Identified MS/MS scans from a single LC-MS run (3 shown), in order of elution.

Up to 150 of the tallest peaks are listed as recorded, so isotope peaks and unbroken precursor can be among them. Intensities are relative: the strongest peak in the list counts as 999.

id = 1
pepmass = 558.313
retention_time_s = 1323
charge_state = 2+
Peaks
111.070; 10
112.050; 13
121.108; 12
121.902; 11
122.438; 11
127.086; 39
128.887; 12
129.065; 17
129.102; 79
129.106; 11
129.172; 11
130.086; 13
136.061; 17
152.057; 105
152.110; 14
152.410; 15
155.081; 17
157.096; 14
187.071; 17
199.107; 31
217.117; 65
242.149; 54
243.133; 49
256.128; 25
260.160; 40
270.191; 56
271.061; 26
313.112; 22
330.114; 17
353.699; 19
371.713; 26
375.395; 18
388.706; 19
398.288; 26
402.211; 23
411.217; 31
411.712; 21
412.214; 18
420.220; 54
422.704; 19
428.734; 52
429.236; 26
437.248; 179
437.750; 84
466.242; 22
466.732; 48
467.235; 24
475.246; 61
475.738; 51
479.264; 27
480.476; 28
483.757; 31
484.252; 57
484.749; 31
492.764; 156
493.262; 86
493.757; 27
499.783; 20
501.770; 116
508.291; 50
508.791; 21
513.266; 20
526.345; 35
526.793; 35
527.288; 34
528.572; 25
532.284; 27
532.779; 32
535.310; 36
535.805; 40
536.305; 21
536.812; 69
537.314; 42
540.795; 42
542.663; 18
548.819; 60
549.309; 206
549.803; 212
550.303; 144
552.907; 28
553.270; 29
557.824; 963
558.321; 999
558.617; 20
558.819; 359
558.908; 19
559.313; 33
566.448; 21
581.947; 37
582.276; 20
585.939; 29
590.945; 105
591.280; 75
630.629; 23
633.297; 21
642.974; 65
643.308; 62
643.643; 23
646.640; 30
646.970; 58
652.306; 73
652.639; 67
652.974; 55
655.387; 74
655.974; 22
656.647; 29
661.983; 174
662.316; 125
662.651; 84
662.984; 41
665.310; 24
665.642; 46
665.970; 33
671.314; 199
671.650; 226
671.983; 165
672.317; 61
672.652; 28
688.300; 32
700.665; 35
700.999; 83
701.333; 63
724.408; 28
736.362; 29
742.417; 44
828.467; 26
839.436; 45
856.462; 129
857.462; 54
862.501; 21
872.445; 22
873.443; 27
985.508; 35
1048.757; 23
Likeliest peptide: RIKQESNQI, probability 95%
Ions assigned:
ion	m/z
y2-H2O+	242.149
y2-NH3+	243.133
y2+	260.160
b2+	270.191
b6++	371.713
b3+	398.288
b7-NH3++	420.220
b7++	428.734
b7++ isotope	429.236
b8-H2O++	483.757
b8-NH3++	484.252
b8-NH3++ isotope	484.749
b8++	492.764
b8++ isotope	493.262
b4+	526.345
parent-H2O++	549.309
parent-NH3++	549.803
parent-NH3++ isotope	550.303
b5+	655.387
b6-H2O+	724.408
b6+	742.417
a7+	828.467
b7-NH3+	839.436
b7+	856.462
b7+ isotope	857.462

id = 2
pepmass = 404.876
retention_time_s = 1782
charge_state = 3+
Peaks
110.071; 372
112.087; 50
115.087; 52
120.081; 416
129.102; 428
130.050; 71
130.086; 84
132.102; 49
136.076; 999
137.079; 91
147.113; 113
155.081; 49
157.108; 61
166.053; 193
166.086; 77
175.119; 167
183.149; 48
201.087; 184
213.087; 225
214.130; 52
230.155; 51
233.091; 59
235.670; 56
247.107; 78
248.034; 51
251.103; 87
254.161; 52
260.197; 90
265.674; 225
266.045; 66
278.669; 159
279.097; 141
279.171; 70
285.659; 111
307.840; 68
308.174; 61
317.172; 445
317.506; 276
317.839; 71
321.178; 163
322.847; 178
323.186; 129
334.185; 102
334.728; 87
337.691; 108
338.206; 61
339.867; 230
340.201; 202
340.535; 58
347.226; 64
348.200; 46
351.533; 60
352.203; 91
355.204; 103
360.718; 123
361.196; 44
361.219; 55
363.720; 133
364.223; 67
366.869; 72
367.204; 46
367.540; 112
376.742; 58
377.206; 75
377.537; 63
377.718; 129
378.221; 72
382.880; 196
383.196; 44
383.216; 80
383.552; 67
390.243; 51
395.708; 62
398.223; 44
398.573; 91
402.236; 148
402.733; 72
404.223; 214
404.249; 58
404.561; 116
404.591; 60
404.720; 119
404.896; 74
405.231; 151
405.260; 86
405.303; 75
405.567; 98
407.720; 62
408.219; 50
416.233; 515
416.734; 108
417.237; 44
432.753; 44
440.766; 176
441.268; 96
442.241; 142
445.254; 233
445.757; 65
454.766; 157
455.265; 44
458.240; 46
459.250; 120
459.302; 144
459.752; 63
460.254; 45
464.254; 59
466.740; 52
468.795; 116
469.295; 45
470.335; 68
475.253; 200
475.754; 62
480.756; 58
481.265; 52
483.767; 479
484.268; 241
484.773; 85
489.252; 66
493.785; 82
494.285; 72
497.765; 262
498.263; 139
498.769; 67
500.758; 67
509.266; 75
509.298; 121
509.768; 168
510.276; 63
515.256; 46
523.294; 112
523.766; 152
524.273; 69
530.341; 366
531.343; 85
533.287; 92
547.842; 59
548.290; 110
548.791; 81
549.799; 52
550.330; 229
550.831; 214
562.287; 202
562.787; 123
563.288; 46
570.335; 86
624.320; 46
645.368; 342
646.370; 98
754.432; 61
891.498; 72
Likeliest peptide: RRKDFQYEA, probability 95%
Ions assigned:
ion	m/z
immonium R-NH3	112.087
immonium F	120.081
immonium Y	136.076
immonium Y isotope	137.079
b2++	157.108
y2-H2O+	201.087
b4++	278.669
b4++ isotope	279.171
b5++	352.203
b6-NH3++	407.720
b6-NH3++ isotope	408.219
b6++	416.233
b6++ isotope	416.734
b6++ 2nd isotope	417.237
b7-NH3++	489.252
b7++	497.765
b7++ isotope	498.263
b7++ 2nd isotope	498.769
b8++	562.287
b8++ isotope	562.787
b8++ 2nd isotope	563.288

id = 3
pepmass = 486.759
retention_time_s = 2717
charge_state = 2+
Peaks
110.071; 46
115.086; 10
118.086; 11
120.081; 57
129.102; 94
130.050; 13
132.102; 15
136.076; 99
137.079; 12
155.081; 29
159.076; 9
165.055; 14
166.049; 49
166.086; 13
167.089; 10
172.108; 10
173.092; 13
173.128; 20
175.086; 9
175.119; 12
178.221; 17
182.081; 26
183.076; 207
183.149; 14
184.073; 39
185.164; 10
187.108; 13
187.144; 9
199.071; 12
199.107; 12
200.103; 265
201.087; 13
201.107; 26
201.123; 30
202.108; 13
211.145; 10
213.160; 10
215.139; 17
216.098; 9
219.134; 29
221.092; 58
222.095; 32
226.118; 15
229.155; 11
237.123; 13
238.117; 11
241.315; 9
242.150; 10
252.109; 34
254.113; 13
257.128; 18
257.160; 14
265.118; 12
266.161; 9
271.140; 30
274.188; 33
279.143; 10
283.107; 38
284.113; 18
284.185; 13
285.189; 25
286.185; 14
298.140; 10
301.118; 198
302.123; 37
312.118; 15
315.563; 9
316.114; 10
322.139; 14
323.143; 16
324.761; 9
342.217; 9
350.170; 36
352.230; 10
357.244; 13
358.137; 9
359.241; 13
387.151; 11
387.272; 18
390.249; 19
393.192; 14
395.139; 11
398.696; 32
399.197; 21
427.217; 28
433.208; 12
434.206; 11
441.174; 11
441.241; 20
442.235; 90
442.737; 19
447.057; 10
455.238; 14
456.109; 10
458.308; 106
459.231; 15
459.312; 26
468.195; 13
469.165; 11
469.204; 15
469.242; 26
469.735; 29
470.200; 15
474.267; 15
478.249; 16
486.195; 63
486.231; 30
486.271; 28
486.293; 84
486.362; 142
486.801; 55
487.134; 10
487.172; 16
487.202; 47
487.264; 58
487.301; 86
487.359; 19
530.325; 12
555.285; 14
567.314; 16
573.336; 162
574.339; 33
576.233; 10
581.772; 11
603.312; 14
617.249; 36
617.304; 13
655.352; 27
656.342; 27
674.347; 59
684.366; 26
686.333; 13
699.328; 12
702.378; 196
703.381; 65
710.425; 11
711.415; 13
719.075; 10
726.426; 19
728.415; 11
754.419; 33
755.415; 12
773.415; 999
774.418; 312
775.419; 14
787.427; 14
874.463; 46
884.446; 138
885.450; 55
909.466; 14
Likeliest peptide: AQAEDALRV, probability 98%
Ions assigned:
ion	m/z
y1+	118.086
a2+	172.108
int AE-CO	173.092
b2-NH3+	183.076
b2+	200.103
int AE	201.087
b2+ isotope	201.107
b3-NH3+	254.113
y2-NH3+	257.160
b3+	271.140
y2+	274.188
int AED	316.114
int AEDA	387.151
y3+	387.272
y8-H2O++	442.235
y8-H2O++ isotope	442.737
y4+	458.308
y4+ isotope	459.312
parent-NH3++	478.249
y5+	573.336
y5+ isotope	574.339
y6-H2O+	684.366
b7+	699.328
y6+	702.378
y6+ isotope	703.381
y7+	773.415
y7+ isotope	774.418
y7+ 2nd isotope	775.419
y8-NH3+	884.446
y8-NH3+ isotope	885.450

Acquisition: The sample derives from Homo sapiens. Sample conditions: extract: HLA-I bound peptides (immunoprecipitation). The workflow contained no protease digestion step. Measured on Orbitrap Fusion Lumos (HCD).